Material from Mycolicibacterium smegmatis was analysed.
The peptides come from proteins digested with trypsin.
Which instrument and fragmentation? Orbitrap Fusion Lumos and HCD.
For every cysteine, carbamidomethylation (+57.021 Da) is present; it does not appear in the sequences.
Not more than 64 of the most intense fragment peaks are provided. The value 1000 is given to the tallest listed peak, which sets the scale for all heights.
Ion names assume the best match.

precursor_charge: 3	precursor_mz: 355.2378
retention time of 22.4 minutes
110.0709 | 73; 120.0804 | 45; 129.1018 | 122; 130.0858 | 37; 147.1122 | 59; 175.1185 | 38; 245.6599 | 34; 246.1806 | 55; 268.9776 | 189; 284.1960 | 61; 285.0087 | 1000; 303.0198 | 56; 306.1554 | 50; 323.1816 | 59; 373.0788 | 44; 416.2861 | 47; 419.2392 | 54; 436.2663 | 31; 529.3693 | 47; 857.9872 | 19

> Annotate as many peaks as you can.
147.1122,y1 +K
246.1806,y2 +V
416.2861,y4 +GL
529.3693,y5 +L
323.1816,b3 +KGH
436.2663,b4 +L
129.1018,y1-H2O
130.0858,y1-NH3
306.1554,b3-NH3
419.2392,b4-NH3
284.1960,LGL internal
110.0709,Imm-H

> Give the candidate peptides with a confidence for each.
KGHLVLGLVK, probability 99%